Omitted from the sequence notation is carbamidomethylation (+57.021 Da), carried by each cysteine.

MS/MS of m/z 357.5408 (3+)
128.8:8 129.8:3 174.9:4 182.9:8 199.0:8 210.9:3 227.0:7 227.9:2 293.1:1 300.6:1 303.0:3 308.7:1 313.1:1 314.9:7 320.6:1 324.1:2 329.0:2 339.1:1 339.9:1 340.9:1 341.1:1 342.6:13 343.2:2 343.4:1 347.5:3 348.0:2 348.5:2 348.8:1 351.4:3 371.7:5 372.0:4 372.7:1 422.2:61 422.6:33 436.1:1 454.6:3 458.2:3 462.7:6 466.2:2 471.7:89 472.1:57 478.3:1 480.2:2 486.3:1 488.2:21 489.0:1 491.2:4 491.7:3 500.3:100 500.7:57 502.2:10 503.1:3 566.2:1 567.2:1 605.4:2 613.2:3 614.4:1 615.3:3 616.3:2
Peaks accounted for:
y1 +R	174.9
y4 +VAL	458.2
y5 +F	605.4
y5++	303.0
y6++ +H	371.7
y7++ +T	422.2
y8++ +V	471.7
y9++ +G	500.3
b2 +AG	128.8
b5 +VTH	466.2
b6 +F	613.2
Sequences that fit: {"AGVTHFVALR": "high, 99%"}
Monoisotopic mass: 1069.6033 Da
Mass error: -2.5 ppm
Intensity explained: 49%
Bonds covered: 7 of 9
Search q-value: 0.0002
Residues whose order the peaks leave open: V7-L9

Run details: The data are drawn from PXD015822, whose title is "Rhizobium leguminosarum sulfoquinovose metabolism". Sampled organism(s): Rhizobium cf. leguminosarum. Sample conditions: material: whole cell lysate; treatment: sulfoquinovose. Enzyme: trypsin. MS2 spectra: CID, acquired on LTQ Orbitrap Elite. Expect fragment mass errors of up to 0.5 m/z.